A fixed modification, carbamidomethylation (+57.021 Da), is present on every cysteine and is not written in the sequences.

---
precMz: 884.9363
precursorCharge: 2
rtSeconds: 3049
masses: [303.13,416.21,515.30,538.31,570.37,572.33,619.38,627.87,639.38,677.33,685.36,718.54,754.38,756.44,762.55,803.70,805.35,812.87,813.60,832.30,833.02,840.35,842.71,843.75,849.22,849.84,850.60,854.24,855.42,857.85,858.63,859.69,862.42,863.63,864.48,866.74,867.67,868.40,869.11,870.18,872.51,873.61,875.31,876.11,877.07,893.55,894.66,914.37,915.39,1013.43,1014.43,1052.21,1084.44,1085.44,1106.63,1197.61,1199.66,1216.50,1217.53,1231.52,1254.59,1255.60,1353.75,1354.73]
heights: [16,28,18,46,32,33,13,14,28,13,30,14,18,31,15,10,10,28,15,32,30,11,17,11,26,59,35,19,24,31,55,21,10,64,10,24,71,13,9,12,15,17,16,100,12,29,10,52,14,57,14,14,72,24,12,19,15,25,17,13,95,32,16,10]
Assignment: [Carbamyl]-TTGLVGLAVCDTPHER [good]
Modifications: carbamylation on the N-terminus | Elemental formula: C73H121N23O26S | Explained intensity: 51% | Protein match: NADH dehydrogenase [ubiquinone] 1 alpha subcomplex subunit 5 (Ndufa5, Q9CPP6) | Position in protein: 8-23 | Measured neutral mass: 1767.858 Da | Stretches of unproven order: P13-R16
Labelled peaks:
- 876.11: parent-H2O²⁺
- 1254.59: y11
- 1084.44: y9
- 1013.43: y8
- 914.37: y7
- 538.31: y4
- 572.33: b6
- 1255.60: y11 iso1
- 756.44: b8
- 685.36: b7
- 812.87: y15²⁺
- 416.21: b4
- 639.38: y5
- 1085.44: y9 iso1
- 855.42: b9
- 1197.61: y10
- 754.38: y6
- 515.30: b5
- 303.13: b3
- 1353.75: y12
- 762.55: y14²⁺
- 627.87: y11²⁺
- 915.39: y7 iso1
- 1014.43: y8 iso1
- 1231.52: b12
- 677.33: y12²⁺
- 1354.73: y12 iso1

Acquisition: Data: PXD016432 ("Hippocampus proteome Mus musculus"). Sample species: Mus musculus. Digestion of the proteins employed trypsin. Instrument: Orbitrap Fusion ETD; fragmentation: CID. Fragments were measured at unit resolution, so match them within 0.5 m/z.